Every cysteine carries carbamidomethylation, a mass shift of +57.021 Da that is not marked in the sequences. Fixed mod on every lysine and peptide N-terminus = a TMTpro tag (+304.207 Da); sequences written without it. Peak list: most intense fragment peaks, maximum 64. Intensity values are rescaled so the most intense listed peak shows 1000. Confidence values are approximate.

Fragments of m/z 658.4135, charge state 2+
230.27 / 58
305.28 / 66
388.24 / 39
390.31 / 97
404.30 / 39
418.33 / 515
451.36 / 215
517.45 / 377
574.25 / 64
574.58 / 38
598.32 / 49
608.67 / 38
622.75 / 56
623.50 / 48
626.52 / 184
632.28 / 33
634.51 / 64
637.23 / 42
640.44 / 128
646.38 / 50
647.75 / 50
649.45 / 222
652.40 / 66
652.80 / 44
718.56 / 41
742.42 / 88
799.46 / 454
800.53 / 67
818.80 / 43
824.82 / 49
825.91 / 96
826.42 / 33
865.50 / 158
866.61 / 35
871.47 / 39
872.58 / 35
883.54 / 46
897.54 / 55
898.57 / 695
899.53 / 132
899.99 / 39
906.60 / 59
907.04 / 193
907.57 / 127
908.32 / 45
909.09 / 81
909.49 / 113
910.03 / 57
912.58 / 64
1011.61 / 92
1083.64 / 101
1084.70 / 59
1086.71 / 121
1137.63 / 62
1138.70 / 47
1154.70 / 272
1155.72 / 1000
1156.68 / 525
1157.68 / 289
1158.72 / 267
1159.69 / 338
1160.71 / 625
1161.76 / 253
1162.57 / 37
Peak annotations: 390.31 (a1) | 418.33 (b1) | 451.36 (y1) | 517.45 (b2) | 598.32 (y2) | 649.45 (precursor-H2O²⁺) | 718.56 (b5) | 742.42 (y4) | 799.46 (y5) | 800.53 (y5 isotope) | 865.50 (b6) | 866.61 (b6 isotope) | 898.57 (y6) | 899.53 (y6 isotope)
Match: LVGSGFK, 95%
Formula: C49[13C]14H104N10[15N]4O15; Calculated mass: 1314.8157 Da; Error: -2.4 ppm; Explained intensity: 33%; Bonds covered: 5 of 6; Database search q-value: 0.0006; Species: Homo sapiens; Residues whose order the peaks leave open: S4-G5

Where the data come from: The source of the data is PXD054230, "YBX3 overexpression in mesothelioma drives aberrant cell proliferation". Source organism: Homo sapiens. Recorded for this sample: material: cultured cells; mixed conditions: mesothelioma patient-derived cell lines 7T, 8T, 13T and healthy primary control cells. Digested with trypsin. These are CID spectra acquired on Orbitrap Fusion Lumos. Fragment masses are of low resolution, good to about 0.5 m/z.